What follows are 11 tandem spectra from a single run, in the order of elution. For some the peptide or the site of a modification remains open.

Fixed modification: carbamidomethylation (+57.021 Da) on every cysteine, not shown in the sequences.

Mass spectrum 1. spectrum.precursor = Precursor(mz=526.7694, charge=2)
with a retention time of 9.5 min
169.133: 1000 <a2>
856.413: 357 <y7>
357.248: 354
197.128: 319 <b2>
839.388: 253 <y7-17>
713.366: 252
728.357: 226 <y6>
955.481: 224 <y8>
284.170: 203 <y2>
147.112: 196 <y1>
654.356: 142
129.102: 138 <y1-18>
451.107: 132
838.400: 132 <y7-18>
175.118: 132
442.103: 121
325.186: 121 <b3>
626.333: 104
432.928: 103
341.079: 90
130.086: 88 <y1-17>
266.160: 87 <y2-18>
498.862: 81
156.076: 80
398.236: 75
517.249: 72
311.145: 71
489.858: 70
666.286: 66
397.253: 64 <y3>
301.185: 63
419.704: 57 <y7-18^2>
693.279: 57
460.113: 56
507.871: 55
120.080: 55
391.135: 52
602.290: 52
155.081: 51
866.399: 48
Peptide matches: {"PVQSDELHK": "near certain, 99%"}
PTMs: none
Chemical formula: C45H73N13O16
Mass error: -5.3 ppm

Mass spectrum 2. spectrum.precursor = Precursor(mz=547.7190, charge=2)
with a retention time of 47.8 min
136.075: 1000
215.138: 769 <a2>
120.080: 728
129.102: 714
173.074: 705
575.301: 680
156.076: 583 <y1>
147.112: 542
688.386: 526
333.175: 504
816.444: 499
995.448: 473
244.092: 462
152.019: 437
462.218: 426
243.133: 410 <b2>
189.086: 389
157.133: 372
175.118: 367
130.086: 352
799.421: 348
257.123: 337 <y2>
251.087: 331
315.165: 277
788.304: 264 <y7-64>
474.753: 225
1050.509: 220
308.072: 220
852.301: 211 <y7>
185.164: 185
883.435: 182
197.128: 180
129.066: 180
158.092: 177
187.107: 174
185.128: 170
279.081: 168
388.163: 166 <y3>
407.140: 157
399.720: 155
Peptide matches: {"IEDM[+15.9949]AMMTH": "long shot, 25%", "IEDMAM[+15.9949]MTH": "long shot, 20%", "LEDMAM[+15.9949]MTH": "long shot, 20%"}

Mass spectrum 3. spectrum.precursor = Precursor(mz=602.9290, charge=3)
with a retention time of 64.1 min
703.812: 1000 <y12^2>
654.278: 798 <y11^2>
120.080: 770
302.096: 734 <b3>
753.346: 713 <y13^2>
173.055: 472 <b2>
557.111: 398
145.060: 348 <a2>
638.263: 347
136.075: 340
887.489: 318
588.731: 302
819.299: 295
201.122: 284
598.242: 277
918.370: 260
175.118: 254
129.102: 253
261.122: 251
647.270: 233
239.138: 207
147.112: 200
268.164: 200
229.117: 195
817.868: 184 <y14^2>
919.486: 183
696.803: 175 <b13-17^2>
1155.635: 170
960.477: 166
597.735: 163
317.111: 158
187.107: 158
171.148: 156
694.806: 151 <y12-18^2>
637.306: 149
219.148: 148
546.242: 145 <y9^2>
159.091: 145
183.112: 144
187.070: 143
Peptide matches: {"DGEVVSEATQQQHEVL plus a calcium ion in place of two protons (+37.947 Da), site not determined": "long shot, 30%"}

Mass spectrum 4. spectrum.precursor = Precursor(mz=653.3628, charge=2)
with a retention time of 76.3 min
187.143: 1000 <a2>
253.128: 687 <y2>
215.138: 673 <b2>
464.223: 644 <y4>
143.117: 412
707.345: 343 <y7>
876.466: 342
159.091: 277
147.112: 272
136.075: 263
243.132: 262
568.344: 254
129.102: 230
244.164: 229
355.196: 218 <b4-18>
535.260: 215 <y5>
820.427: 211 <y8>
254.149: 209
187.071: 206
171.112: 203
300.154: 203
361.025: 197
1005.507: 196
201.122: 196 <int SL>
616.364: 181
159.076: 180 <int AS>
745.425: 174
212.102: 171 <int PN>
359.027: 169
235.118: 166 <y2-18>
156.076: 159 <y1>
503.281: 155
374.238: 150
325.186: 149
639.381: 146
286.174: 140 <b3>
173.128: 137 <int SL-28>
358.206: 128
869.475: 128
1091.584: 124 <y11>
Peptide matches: {"TIASLLTAAPNPH": "near certain, 99%"}
PTMs: none
Chemical formula: C58H96N16O18
Mass error: +1.7 ppm
Peptide ends: one end was not made by the enzyme

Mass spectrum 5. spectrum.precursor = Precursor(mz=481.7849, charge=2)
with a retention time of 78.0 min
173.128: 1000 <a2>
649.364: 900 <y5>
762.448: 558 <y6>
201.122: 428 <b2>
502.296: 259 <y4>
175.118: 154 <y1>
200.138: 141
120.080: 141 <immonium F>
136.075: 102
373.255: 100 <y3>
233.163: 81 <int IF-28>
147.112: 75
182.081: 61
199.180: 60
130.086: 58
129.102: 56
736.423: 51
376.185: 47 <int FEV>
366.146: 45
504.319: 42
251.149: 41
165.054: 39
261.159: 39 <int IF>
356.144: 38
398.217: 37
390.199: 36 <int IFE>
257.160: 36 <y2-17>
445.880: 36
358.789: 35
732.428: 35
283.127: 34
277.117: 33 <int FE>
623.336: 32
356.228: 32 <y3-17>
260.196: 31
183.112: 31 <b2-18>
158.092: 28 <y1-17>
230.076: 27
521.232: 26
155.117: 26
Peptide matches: {"SLIFEVVR": "near certain, 99%"}
PTMs: none
Chemical formula: C45H75N11O12
Mass error: -4.6 ppm
Peptide ends: one end was not made by the enzyme

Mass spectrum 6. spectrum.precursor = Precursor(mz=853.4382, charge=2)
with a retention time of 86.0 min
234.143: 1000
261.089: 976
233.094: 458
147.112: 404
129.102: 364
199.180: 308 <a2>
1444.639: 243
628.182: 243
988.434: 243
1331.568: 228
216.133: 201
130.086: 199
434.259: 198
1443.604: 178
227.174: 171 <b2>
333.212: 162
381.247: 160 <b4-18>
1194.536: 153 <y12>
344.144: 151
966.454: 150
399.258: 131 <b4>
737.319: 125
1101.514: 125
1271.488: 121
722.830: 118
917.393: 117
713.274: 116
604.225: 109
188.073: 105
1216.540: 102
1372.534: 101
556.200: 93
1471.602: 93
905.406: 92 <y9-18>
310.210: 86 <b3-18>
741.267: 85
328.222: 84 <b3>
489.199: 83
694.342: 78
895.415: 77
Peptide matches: {"LITAIGDVVNHDPAVGD": "likely, 70%"}

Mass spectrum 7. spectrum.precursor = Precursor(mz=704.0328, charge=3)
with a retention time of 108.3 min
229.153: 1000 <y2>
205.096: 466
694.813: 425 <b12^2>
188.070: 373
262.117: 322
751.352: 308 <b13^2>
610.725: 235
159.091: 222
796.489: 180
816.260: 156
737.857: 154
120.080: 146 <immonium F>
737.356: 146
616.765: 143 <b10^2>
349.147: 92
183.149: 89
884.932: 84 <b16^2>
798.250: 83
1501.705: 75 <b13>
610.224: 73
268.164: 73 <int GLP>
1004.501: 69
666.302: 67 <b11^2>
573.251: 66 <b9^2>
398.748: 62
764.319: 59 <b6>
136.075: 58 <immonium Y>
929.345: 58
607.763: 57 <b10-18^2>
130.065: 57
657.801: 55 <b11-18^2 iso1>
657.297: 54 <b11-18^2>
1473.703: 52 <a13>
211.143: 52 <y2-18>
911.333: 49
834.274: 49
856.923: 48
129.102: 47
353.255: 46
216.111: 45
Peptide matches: {"YRGEEEPFHSVGLPIGLPL": "very likely, 90%"}
PTMs: none
Chemical formula: C98H148N24O28
Mass error: -6.1 ppm
Peptide ends: one end was not made by the enzyme

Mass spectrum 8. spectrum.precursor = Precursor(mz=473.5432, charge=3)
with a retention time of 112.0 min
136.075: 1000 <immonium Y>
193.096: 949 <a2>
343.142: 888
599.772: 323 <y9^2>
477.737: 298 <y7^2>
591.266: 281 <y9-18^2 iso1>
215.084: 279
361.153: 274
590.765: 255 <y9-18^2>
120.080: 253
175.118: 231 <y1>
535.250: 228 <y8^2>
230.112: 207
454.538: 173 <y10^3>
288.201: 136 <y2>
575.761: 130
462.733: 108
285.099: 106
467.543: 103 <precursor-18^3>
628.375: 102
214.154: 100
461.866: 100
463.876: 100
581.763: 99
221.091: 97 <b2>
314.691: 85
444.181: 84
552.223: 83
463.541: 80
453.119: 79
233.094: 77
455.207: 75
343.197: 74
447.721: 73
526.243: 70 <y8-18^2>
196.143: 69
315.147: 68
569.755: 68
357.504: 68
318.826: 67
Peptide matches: {"GYEDWLLSEIR with a calcium ion in place of two protons (+37.947 Da); the site is not settled": "very likely, 90%"}

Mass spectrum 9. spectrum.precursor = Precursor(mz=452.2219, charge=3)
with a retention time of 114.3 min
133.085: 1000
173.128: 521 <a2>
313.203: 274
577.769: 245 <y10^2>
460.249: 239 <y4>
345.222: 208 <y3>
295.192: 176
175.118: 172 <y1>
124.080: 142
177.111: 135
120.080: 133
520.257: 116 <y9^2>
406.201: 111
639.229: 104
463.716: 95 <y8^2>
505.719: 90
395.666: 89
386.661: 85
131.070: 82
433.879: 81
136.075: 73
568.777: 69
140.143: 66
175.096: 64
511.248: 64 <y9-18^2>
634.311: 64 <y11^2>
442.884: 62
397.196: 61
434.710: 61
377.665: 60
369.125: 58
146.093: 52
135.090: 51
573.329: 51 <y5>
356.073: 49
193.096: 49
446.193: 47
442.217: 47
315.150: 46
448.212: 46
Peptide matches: {"SLDLDSIIDAVR, carrying a calcium ion in place of two protons (+37.947 Da) at an undetermined site": "very likely, 90%"}

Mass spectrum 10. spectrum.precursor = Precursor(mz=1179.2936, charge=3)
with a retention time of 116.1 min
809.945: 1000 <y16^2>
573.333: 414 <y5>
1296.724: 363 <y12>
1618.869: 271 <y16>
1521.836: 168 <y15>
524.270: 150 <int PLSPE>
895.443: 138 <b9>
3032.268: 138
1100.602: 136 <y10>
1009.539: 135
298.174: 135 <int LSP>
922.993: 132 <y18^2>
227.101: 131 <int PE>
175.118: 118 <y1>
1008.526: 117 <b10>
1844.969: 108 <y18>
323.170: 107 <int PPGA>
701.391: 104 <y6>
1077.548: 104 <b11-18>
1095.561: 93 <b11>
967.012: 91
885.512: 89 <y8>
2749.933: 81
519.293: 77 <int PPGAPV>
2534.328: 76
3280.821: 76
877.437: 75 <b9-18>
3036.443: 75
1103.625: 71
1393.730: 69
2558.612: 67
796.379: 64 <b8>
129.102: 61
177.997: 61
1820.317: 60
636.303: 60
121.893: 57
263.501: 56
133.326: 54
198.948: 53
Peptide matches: {"SPSPGELQVLSPLSPLSPEPPGAPVSQALQPTSLR as its M+2 isotope": "very likely, 90%"}
PTMs: none
Chemical formula: C157H257N41O51

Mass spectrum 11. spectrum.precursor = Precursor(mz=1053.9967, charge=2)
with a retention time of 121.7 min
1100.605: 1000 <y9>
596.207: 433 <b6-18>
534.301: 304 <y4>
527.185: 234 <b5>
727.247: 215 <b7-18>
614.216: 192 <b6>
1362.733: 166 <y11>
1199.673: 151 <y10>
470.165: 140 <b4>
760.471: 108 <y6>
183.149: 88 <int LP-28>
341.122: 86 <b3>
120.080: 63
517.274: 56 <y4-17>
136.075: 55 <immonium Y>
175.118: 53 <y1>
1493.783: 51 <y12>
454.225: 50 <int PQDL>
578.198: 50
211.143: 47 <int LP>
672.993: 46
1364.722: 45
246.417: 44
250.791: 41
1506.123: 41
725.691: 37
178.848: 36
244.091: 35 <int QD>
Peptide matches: {"WN[-17.0265]GEGSMYVPQDLLPVYR": "likely, 65%"}

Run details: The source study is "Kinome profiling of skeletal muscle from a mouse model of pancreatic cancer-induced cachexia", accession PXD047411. Sample from Mus musculus. Conditions of this sample: strain: C57BL/6J; material: quadriceps muscle; extract: multiplexed kinase inhibitor bead enrichment. Protease used: trypsin. How were the spectra acquired? On Q Exactive HF, using HCD.